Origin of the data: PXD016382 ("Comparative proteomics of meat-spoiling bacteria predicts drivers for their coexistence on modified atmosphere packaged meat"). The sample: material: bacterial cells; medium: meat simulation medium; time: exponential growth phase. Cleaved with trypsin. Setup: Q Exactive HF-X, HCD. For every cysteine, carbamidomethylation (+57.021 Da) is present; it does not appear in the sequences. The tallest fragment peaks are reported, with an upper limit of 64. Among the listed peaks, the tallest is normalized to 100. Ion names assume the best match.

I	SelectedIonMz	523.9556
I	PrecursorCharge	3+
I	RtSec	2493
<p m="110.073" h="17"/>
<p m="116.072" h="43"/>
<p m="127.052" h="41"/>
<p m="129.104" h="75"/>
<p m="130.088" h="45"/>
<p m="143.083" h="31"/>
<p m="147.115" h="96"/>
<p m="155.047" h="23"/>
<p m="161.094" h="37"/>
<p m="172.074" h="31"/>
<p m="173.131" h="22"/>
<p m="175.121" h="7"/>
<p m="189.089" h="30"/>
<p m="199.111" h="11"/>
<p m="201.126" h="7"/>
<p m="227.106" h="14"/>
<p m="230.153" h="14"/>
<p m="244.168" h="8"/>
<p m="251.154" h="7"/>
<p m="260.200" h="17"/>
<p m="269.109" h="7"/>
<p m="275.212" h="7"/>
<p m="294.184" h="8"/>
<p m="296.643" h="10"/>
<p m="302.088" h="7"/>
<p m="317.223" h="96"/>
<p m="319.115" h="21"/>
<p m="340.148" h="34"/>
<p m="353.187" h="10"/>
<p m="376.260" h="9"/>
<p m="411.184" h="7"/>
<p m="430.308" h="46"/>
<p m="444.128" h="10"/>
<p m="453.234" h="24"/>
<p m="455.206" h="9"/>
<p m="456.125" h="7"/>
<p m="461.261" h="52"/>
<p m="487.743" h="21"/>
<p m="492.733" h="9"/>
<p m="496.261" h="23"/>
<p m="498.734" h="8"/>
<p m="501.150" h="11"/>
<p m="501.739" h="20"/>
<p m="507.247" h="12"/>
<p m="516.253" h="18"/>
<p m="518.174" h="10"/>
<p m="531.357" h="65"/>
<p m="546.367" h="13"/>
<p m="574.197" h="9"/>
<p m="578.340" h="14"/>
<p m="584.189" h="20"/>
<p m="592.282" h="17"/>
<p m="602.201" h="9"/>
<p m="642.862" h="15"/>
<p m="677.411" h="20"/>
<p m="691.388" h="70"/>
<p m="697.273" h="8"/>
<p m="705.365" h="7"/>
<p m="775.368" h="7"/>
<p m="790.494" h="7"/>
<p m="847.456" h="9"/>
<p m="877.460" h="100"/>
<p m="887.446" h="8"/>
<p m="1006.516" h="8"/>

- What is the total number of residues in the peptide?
  The peptide is 14 residues long.

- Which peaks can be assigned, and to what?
  110.073 is immonium H | 129.104 is y1-18 | 130.088 is y1-17 | 147.115 is y1 | 161.094 is a2 | 189.089 is b2 | 275.212 is y2 | 376.260 is y3 | 453.234 is internal-HLMA | 461.261 is y12(3+) | 546.367 is y5 | 578.340 is y10(2+) | 592.282 is internal-PELDH | 642.862 is y11(2+) | 677.411 is y6 | 691.388 is y12(2+) | 705.365 is internal-PELDHL | 790.494 is y7

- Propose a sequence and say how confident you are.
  {"STPELDHLMAVTKK": 0.99}